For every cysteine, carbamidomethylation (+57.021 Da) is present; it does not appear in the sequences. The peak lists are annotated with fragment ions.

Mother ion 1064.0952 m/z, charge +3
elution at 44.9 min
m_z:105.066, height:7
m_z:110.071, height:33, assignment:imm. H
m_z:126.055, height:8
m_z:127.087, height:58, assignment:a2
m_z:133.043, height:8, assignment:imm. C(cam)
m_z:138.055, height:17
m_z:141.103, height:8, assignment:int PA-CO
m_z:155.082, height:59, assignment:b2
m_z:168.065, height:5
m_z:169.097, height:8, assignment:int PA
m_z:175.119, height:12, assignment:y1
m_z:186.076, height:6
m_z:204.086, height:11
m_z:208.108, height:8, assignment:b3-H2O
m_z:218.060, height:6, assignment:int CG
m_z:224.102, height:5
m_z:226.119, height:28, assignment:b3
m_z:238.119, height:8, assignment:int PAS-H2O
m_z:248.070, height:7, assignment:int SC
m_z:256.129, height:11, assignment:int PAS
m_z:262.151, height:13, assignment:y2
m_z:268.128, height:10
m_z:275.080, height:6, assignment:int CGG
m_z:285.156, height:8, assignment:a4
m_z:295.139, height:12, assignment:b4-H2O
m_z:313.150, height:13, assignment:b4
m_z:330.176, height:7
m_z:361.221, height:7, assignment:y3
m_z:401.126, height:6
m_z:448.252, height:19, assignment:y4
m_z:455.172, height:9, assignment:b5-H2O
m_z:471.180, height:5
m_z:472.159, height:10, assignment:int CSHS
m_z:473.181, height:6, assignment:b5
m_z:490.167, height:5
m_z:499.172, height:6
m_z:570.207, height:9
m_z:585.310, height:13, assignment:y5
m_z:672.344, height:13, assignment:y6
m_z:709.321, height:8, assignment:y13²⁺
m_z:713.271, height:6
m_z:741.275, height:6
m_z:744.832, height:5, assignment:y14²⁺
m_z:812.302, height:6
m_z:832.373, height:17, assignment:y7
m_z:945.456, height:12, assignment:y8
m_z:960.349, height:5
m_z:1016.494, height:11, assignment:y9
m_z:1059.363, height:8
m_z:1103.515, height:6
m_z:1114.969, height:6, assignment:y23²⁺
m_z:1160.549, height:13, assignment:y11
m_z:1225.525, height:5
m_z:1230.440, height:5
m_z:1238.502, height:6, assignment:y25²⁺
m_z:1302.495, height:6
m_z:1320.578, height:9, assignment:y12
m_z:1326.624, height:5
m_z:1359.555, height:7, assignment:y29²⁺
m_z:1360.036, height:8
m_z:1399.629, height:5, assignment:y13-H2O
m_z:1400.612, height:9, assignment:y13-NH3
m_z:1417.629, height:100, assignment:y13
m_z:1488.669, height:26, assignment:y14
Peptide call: GPASCGGGASCGGGASCGGHAPCGSALCSHSVSR - 0.99
PTMs: only the fixed ones
Elemental formula: C120H192N46O47S5
Intensity explained: 78%
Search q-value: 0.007
Organism: Mus musculus

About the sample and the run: The analysed material came from Mus musculus. Protein digestion was performed with trypsin. MS used: LTQ Orbitrap Velos.